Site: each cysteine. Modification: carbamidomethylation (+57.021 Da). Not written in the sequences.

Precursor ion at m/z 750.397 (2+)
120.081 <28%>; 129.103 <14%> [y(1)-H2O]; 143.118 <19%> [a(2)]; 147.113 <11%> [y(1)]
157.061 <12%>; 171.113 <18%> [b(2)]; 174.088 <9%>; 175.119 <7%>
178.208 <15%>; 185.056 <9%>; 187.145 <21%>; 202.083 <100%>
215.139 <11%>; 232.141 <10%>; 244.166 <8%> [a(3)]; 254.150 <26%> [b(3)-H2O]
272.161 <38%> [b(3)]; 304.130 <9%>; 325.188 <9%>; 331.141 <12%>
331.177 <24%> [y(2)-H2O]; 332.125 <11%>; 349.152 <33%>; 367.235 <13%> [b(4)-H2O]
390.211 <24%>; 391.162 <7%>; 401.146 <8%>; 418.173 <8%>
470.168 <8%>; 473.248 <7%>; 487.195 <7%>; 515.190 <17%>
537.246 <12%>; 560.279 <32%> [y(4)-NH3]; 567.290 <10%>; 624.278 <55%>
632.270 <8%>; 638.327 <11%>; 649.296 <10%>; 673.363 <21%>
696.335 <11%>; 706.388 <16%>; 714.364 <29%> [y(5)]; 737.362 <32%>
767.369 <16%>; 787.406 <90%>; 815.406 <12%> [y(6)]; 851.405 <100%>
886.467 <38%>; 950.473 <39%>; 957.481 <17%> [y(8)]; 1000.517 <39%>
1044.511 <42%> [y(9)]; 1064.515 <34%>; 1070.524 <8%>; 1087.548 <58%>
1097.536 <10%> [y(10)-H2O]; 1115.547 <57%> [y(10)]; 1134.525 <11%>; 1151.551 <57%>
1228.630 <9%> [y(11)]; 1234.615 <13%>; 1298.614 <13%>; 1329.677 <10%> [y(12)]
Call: GITIASAATHVEW(ox)K
Probability correct: 99%
Alternatives: n/a
Matched intensity: 26%
Residues the ladder does not order: G1-I2, H10-W13

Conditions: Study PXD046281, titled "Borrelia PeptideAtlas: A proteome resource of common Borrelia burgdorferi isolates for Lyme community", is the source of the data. Species sampled: Borreliella burgdorferi. Sample conditions: run type: fraction series; strain: B31-5A4; extract: total proteome, high pH reversed-phase fractionation; fraction: fraction 8.